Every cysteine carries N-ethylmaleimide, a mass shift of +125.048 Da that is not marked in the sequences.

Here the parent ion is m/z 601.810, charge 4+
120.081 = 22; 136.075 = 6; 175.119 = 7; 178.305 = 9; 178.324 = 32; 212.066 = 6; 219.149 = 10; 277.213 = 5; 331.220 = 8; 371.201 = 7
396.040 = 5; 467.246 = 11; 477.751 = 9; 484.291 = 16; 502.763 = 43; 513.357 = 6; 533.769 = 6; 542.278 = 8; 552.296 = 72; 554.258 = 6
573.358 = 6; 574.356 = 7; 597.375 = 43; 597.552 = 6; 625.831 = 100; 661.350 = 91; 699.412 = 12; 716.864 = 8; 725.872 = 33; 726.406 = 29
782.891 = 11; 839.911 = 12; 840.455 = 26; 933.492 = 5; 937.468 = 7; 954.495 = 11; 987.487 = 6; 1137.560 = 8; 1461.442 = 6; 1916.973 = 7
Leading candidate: VRDLLENNEAFVAASVESERR
Confidence in the match: almost certain
Modifications: none
Chemical formula: C101H166N32O36
Matched intensity: 83%
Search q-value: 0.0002
Order taken from the database: V1-D3, A14-E19
Matched peaks:
120.081 = 22 (b2-NH3++); 136.075 = 6 (?); 175.119 = 7 (y1); 178.305 = 9 (?); 178.324 = 32 (?); 212.066 = 6 (?); 219.149 = 10 (?); 277.213 = 5 (?); 331.220 = 8 (y2); 371.201 = 7 (b3)
396.040 = 5 (?); 467.246 = 11 (y8++); 477.751 = 9 (b8++); 484.291 = 16 (b4); 502.763 = 43 (y9++); 513.357 = 6 (?); 533.769 = 6 (b9-NH3++); 542.278 = 8 (b9++); 552.296 = 72 (y10++); 554.258 = 6 (?)
573.358 = 6 (?); 574.356 = 7 (?); 597.375 = 43 (b5); 597.552 = 6 (parent-NH3++++); 625.831 = 100 (y11++); 661.350 = 91 (y12++); 699.412 = 12 (?); 716.864 = 8 (y13-H2O++); 725.872 = 33 (y13++); 726.406 = 29 (b6)
782.891 = 11 (y14++); 839.911 = 12 (y15++); 840.455 = 26 (b7); 933.492 = 5 (y8); 937.468 = 7 (b8-NH3); 954.495 = 11 (b8); 987.487 = 6 (y9-NH3); 1137.560 = 8 (b10-NH3); 1461.442 = 6 (?); 1916.973 = 7 (?)

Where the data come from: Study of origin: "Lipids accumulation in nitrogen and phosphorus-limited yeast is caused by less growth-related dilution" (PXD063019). Species in the dataset: Yarrowia lipolytica and Rhodotorula toruloides. Sample conditions: strain: IFO0880; material: cells; method: label-free data-dependent acquisition, Orbitrap Fusion Lumos. Proteins were digested with trypsin. Frag. method: HCD.